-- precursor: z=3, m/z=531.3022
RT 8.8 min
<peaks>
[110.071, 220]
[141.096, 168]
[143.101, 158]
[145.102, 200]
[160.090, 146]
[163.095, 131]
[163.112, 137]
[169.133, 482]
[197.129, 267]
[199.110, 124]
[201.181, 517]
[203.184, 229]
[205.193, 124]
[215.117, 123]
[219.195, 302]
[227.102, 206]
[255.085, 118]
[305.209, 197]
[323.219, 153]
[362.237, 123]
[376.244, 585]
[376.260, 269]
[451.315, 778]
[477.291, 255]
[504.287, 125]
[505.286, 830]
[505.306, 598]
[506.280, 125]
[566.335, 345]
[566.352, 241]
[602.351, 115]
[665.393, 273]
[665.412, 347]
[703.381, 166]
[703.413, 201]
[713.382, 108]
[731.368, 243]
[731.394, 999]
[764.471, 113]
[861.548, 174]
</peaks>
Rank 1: [iTRAQ8plex]-AEPEPVVDK[iTRAQ8plex]
ID confidence: 99%
Modified residues: an iTRAQ 8-plex tag on the N-terminus and an iTRAQ 8-plex tag on K9 | Chemical formula: C57[13C]14H118N16[15N]2O22 | Precursor error: -14.5 ppm | Explained intensity: 50% | Bond coverage: 8 of 8 | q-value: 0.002 | Measured neutral mass: 1590.885 Da | Order taken from the database: none
Assignments:
<peaks>
[110.071, 220] "?"
[141.096, 168] "?"
[143.101, 158] "?"
[145.102, 200] "?"
[160.090, 146] "?"
[163.095, 131] "?"
[163.112, 137] "?"
[169.133, 482] "internal-PV-CO"
[197.129, 267] "internal-PV"
[199.110, 124] "?"
[201.181, 517] "?"
[203.184, 229] "?"
[205.193, 124] "?"
[215.117, 123] "?"
[219.195, 302] "?"
[227.102, 206] "internal-EP"
[255.085, 118] "?"
[305.209, 197] "?"
[323.219, 153] "?"
[362.237, 123] "?"
[376.244, 585] "b(1)"
[376.260, 269] "?"
[451.315, 778] "y(1)"
[477.291, 255] "a(2)"
[504.287, 125] "?"
[505.286, 830] "b(2)"
[505.306, 598] "?"
[506.280, 125] "?"
[566.335, 345] "?"
[566.352, 241] "y(2)"
[602.351, 115] "b(3)"
[665.393, 273] "?"
[665.412, 347] "y(3)"
[703.381, 166] "?"
[703.413, 201] "?"
[713.382, 108] "b(4)-H2O"
[731.368, 243] "?"
[731.394, 999] "b(4)"
[764.471, 113] "y(4)"
[861.548, 174] "y(5)"
</peaks>

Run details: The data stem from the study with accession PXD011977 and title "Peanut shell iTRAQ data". The biological material was derived from Arachis hypogaea. Sample conditions: run type: fraction series; material: shell; extract: high-pH reversed-phase peptide fraction; itraq channels: mixed treatment conditions. Proteins were subjected to digestion with trypsin. Instrument: TripleTOF 5600.